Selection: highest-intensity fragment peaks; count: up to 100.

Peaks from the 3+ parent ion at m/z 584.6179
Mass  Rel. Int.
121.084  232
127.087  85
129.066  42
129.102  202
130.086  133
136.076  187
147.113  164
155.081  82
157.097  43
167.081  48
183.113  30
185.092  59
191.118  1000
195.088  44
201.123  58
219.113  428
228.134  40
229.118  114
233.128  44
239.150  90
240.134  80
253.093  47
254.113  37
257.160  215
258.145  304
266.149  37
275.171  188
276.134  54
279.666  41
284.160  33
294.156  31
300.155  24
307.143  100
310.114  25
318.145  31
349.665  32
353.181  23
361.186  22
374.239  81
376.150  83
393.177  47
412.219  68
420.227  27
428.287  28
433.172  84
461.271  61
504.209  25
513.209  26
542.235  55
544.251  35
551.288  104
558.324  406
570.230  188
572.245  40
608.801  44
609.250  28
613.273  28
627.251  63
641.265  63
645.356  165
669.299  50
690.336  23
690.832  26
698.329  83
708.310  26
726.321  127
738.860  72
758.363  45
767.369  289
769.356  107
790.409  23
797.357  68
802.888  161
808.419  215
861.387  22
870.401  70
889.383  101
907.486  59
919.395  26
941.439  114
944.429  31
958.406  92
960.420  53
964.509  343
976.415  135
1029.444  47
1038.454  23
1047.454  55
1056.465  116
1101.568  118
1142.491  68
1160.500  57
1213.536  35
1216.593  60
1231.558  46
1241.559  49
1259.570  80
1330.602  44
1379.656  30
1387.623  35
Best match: FAGPYDHGVYSPSVQK
Est. probability: 0.99
Runners-up: none close
Mods: none
Chemical formula: C81H114N20O24
Monoisotopic mass: 1750.8315 Da
Bond coverage: 15 of 15
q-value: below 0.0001
Organism: Dicentrarchus labrax
Neutral mass: 1750.832 Da
Order not shown by the fragments: none
Matched peaks: 127.087 = int GP-CO | 129.066 = int AG | 129.102 = y1-H2O+ | 130.086 = y1-NH3+ | 136.076 = Imm-Y | 147.113 = y1+ | 155.081 = int GP | 157.097 = int GV | 167.081 = int SP-H2O | 185.092 = int SP | 191.118 = a2+ | 195.088 = int HG | 219.113 = b2+ | 228.134 = int VQ | 253.093 = int DH | 257.160 = y2-H2O+ | 258.145 = y2-NH3+ | 266.149 = int PSV-H2O | 275.171 = y2+ | 276.134 = b3+ | 279.666 = y5++ | 284.160 = int PSV | 294.156 = int HGV | 310.114 = int DHG | 318.145 = int GPY | 374.239 = y3+ | 376.150 = int PYD | 412.219 = int PSVQ | 433.172 = int GPYD | 461.271 = y4+ | 513.209 = int PYDH | 551.288 = y10++ | 558.324 = y5+ | 570.230 = int PYDHG | 608.801 = y11++ | 645.356 = y6+ | 669.299 = int PYDHGV | 690.336 = y12++ | 690.832 = y12++ M+1 | 738.860 = y13++ | 758.363 = y14-H2O++ | 767.369 = y14++ | 790.409 = y7-H2O+ | 802.888 = y15++ | 808.419 = y7+ | 907.486 = y8+ | 944.429 = b9+ | 964.509 = y9+ | 1101.568 = y10+ | 1216.593 = y11+ | 1379.656 = y12+
Probably mixed in: IDATADYIC(cam)K, charge 2, m/z 585.28; its peaks: 229.118 = b2+ | 300.155 = b3+ | 307.143 = y2+ | 420.227 = y3+ | 769.356 = y6+ | 870.401 = y7+ | 941.439 = y8+ | 1056.465 = y9+

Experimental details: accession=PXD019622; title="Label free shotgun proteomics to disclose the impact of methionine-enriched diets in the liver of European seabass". Sample organism: Dicentrarchus labrax. Sample conditions: material: liver; time: 85 days of feeding. For digestion, trypsin was used. MS/MS acquired on Q Exactive.